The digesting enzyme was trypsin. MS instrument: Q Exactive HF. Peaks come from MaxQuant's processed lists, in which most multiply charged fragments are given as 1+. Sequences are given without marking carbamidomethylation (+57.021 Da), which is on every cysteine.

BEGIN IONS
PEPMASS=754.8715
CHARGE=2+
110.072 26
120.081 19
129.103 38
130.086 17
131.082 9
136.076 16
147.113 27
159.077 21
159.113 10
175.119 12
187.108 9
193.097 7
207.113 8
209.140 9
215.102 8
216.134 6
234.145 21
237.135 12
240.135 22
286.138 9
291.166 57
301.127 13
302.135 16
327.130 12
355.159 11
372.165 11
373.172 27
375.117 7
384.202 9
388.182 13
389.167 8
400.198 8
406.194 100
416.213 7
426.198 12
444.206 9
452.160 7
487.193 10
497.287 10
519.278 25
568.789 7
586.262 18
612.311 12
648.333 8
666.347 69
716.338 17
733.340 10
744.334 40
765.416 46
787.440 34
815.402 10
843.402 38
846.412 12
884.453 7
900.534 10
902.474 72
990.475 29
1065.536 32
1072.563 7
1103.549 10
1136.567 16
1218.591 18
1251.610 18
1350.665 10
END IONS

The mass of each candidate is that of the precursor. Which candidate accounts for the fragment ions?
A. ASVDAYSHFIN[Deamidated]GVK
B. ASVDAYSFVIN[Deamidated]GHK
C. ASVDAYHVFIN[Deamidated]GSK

It's C: ASVDAYHVFIN[Deamidated]GSK. b and y ions matched: 10 for A, 10 for B and 21 for C.

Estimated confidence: 99%
Identified fragments: 406.194 [y4], 902.474 [y8], 666.347 [y6], 291.166 [y3], 765.416 [y7], 744.334 [b7], 129.103 [y1-18], 843.402 [b8], 1065.536 [y9], 990.475 [b9], 373.172 [b4], 147.113 [y1], 110.072 [H immonium], 519.278 [y5], 240.135 [b3-18], 159.077 [b2], 234.145 [y2], 120.081 [F immonium], 1218.591 [b11], 1251.610 [y11], 716.338 [a7], 130.086 [y1-17], 136.076 [Y immonium], 302.135 [internal SVD], 1136.567 [y10], 301.127 [internal YH], 388.182 [y4-18], 237.135 [internal HV], 426.198 [b5-18], 355.159 [b4-18], 372.165 [internal AYH], 1350.665 [y12], 487.193 [internal DAYH], 815.402 [a8], 497.287 [internal HVFI], 159.113 [internal SV-28], 1103.549 [b10], 286.138 [internal VDA], 209.140 [internal HV-28], 444.206 [b5], 131.082 [a2], 187.108 [internal SV], 384.202 [internal HVF], 215.102 [internal VD], 400.198 [internal YHV], 648.333 [y6-18], 389.167 [y4-17], 416.213 [a5], 884.453 [y8-18], 568.789 [y10^2], 216.134 [y2-18]